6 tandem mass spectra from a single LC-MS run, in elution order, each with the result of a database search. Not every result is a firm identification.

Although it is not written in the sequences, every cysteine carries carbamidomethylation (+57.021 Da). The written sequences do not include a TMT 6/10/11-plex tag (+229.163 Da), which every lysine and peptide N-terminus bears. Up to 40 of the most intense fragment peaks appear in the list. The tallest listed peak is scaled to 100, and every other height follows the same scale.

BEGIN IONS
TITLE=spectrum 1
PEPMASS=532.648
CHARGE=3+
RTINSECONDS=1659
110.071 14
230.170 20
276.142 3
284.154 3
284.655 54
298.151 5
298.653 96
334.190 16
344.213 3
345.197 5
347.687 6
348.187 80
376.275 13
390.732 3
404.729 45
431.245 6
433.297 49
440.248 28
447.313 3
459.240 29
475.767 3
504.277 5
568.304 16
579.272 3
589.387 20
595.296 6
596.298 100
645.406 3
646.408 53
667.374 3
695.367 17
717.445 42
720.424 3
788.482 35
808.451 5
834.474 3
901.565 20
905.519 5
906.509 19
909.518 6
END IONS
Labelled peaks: 376.275 -> y_1 +K, 433.297 -> y_2 +G, 589.387 -> y_4 +GV, 646.408 -> y_5 +G, 717.445 -> y_6 +A, 788.482 -> y_7 +A, 901.565 -> y_8 +L, 345.197 -> b_1 +D, 459.240 -> b_2 +N, 596.298 -> b_3 +H, 298.653 -> b_3^2, 695.367 -> b_4 +V, 348.187 -> b_4^2, 808.451 -> b_5 +L, 404.729 -> b_5^2, 440.248 -> b_6^2 +A, 475.767 -> b_7^2 +A, 504.277 -> b_8^2 +G, 579.272 -> b_3-NH3, 431.245 -> a_2, 568.304 -> a_3, 667.374 -> a_4, 110.071 -> immonium H, 230.170 -> tag ion
ID: DNHVLAAGGVGK, probability 0.99

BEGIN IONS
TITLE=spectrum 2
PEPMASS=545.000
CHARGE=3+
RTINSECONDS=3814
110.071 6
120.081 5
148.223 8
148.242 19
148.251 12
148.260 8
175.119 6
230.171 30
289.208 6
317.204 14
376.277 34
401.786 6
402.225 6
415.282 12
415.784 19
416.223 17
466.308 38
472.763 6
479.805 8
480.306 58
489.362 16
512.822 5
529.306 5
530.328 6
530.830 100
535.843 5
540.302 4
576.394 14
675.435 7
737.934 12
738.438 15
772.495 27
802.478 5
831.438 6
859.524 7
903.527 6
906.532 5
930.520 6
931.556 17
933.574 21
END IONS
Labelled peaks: 376.277 -> y_1 +K, 489.362 -> y_2 +L, 576.394 -> y_3 +S, 401.786 -> y_5^2 +II, 466.308 -> y_6^2 +E, 831.438 -> b_5, 416.223 -> b_5^2, 472.763 -> b_6^2 +I, 529.306 -> b_7^2 +I, 535.843 -> y_8-NH3^2, 230.171 -> tag ion
ID: RCGVEIISLK, probability 0.99

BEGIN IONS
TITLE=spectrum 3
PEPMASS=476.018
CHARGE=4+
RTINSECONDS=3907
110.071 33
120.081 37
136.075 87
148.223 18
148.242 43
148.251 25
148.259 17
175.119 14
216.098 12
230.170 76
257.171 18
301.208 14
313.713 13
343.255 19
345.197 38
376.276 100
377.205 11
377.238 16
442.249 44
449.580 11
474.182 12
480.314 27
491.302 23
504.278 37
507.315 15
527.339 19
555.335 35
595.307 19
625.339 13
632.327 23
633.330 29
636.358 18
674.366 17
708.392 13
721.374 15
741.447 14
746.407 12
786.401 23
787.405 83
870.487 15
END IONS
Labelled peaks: 376.276 -> y_1 +K, 257.171 -> y_2^2 +H, 313.713 -> y_3^2 +L, 741.447 -> y_4 +D, 870.487 -> y_5 +E, 504.278 -> y_6^2 +H, 625.339 -> y_8^2 +EL, 449.580 -> y_9^3 +P, 345.197 -> b_1 +D, 442.249 -> b_2 +P, 555.335 -> b_3 +L, 527.339 -> a_3, 110.071 -> immonium H, 230.170 -> tag ion
ID: DPLPELHEDLHK, probability 0.99

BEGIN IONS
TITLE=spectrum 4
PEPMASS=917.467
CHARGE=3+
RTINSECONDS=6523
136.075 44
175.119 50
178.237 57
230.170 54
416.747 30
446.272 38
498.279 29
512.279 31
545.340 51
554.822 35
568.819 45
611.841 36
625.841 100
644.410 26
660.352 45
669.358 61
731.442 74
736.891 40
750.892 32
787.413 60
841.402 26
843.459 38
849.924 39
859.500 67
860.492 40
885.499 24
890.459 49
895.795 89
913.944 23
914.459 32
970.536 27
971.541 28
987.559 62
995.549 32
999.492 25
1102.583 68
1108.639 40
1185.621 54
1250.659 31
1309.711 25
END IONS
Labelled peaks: nothing assigned
ID: no reliable match
A peptide near this m/z would explain some peaks: TRPEFYLNSYM(+15.99)DQQSVVSAIR [z=3] - 175.119 -> y_1, 446.272 -> y_4, 545.340 -> y_5, 644.410 -> y_6, 731.442 -> y_7, 859.500 -> y_8, 987.559 -> y_9, 1102.583 -> y_10

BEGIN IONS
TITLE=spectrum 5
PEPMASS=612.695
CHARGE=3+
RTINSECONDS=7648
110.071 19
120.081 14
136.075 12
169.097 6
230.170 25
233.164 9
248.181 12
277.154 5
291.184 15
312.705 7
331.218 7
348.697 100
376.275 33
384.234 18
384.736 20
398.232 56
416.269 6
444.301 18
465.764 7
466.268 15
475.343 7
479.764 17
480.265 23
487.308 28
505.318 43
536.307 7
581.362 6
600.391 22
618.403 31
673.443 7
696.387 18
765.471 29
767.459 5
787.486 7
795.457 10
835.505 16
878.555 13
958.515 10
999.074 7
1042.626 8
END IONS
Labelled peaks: 376.275 -> y_1 +K, 505.318 -> y_2 +E, 618.403 -> y_3 +I, 765.471 -> y_4 +F, 878.555 -> y_5 +L, 331.218 -> b_1 +T, 444.301 -> b_2 +I, 581.362 -> b_3 +H, 291.184 -> b_3^2, 696.387 -> b_4 +D, 348.697 -> b_4^2, 795.457 -> b_5 +V, 398.232 -> b_5^2, 958.515 -> b_6 +Y, 479.764 -> b_6^2, 536.307 -> b_7^2 +L, 487.308 -> y_2-H2O, 600.391 -> y_3-H2O, 767.459 -> a_5, 277.154 -> internal YL, 110.071 -> immonium H, 120.081 -> immonium F, 136.075 -> immonium Y, 230.170 -> tag ion
ID: TIHDVYLFIEK, probability 0.99

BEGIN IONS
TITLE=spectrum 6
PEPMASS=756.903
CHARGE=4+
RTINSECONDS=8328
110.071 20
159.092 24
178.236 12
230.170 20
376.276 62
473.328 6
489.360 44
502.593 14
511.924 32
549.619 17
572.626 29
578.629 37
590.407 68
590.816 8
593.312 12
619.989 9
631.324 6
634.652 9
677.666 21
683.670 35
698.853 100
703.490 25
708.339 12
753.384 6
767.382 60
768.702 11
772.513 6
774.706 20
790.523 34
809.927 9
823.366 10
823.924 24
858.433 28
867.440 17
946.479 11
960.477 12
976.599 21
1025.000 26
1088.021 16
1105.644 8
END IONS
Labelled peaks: 376.276 -> y_1 +K, 489.360 -> y_2 +I, 590.407 -> y_3 +T, 703.490 -> y_4 +L, 790.523 -> y_5 +S, 976.599 -> y_6 +W, 1105.644 -> y_7 +E, 593.312 -> b_3 +FTD, 708.339 -> b_4 +D, 823.366 -> b_5 +D, 590.816 -> b_6^2 +K, 698.853 -> b_8^2 +TD, 767.382 -> b_9^2 +H, 511.924 -> b_9^3, 823.924 -> b_10^2 +L, 549.619 -> b_10^3, 867.440 -> b_11^2 +S, 578.629 -> b_11^3, 960.477 -> b_12^2 +W, 1025.000 -> b_13^2 +E, 683.670 -> b_13^3, 774.706 -> b_15^3 +WS, 772.513 -> y_5-H2O, 858.433 -> b_11-H2O^2, 110.071 -> immonium H, 159.092 -> immonium W, 230.170 -> tag ion
ID: FTDDDKTDHLSWEWSLTIK, probability 0.99

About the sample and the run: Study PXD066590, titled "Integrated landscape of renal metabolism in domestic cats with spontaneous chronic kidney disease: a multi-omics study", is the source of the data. Taxon: Felis catus. The digesting enzyme was trypsin. Instrument of acquisition: Orbitrap Fusion Lumos.